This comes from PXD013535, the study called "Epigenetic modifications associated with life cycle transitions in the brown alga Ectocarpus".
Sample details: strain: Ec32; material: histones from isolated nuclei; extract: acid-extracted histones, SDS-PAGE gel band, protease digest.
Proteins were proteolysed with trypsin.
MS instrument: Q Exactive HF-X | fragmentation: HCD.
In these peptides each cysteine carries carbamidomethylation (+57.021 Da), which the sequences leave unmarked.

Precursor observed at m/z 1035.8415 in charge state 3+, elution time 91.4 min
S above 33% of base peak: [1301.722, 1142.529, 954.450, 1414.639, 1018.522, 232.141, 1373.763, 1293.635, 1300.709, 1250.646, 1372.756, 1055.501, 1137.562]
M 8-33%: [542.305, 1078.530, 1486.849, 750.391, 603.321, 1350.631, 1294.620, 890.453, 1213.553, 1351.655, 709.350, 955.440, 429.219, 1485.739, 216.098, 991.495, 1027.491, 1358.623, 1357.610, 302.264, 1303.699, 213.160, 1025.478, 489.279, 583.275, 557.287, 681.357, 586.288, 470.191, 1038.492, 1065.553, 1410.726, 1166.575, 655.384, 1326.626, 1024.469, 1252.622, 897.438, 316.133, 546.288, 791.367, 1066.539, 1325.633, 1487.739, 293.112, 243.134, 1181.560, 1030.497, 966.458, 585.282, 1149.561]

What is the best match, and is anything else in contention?
VLYEGFPM[+15.9949]ALIIEQAGGSASTGM[+15.9949]FNGSIGR
Certainty: confident

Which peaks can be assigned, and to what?
mz,ion
232.14,y(2)
489.28,y(5)
603.32,y(6)
750.39,y(7)
897.44,y(8)
954.45,y(9)
1055.50,y(10)
1142.53,y(11)
1213.55,y(12)
1357.61,y(14)
1414.64,y(15)
213.16,b(2)
709.35,b(6)
1024.47,b(9)
1137.56,b(10)
1250.65,b(11)
586.29,y(6)-NH3
890.45,y(9)-CH4SO
991.50,y(10)-CH4SO
1078.53,y(11)-CH4SO
1149.56,y(12)-CH4SO
681.36,a(6)
216.10,GSA internal
316.13,PM[+15.9949]A internal
429.22,PM[+15.9949]AL internal
542.31,PM[+15.9949]ALI internal
655.38,PM[+15.9949]ALII internal
1025.48,b(9) M+1
1358.62,y(14) M+1

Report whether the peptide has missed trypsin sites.
None.

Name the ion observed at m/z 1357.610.
Identity of m/z 1357.610: y(14) - the last 14 residues (GSASTGMFNGSIGR), charge 1+.

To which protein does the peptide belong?
Fructose-1,6-bisphosphatase, cytosolic (Esi_0142_0023, D7FK80), residues 184 to 213.

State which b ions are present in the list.
b2, b6, b9, b10 and b11.